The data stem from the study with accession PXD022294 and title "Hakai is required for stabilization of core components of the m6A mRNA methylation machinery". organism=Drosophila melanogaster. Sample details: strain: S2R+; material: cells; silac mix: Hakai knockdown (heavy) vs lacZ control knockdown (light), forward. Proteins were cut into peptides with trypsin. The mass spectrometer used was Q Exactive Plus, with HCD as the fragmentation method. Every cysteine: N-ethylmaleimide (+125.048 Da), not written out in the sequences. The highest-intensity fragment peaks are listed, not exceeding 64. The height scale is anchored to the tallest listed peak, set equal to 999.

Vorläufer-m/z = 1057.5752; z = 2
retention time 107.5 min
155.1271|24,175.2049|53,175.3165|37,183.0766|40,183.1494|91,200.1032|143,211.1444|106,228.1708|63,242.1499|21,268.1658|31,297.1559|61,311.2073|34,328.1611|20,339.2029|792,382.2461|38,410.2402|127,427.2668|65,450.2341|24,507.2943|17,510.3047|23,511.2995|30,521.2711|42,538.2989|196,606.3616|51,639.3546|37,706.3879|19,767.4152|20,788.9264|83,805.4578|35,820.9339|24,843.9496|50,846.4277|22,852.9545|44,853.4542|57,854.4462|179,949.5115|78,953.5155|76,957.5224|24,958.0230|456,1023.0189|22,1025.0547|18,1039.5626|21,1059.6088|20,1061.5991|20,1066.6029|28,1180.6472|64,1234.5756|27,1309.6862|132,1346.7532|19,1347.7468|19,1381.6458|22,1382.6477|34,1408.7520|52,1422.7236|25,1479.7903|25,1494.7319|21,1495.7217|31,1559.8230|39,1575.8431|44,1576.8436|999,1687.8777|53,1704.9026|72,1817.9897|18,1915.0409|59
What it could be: {"AQPLQPAVENLVSQQENIK(+8)": "high"}
PTMs: a heavy SILAC label on K19
Theoretical neutral mass: 2113.1259 Da
Error: +4.7 ppm
Share of listed intensity explained: 86%
Taxon: Drosophila melanogaster
Order taken from the database: A1-Q2, E16-I18
Assigned peaks: 155.1271 y1, 183.0766 b2-17, 183.1494 PL-28 internal, 200.1032 b2, 211.1444 PL internal, 242.1499 LQ internal, 268.1658 PAV internal, 297.1559 b3, 339.2029 QPL internal, 382.2461 a4, 410.2402 b4, 507.2943 PLQPA internal, 510.3047 a5, 511.2995 y4, 521.2711 b5-17, 538.2989 b5, 606.3616 PLQPAV internal, 639.3546 y5, 706.3879 b7, 767.4152 y6, 788.9264 y14(2+), 805.4578 b8, 843.9496 y15-18(2+), 852.9545 y15(2+), 853.4542 y15(2+) isotope, 854.4462 y7, 949.5115 y17-17(2+), 953.5155 y8, 958.0230 y17(2+), 1066.6029 y9, 1180.6472 y10, 1309.6862 y11, 1408.7520 y12, 1479.7903 y13, 1559.8230 y14-17, 1576.8436 y14, 1687.8777 y15-17, 1704.9026 y15, 1817.9897 y16, 1915.0409 y17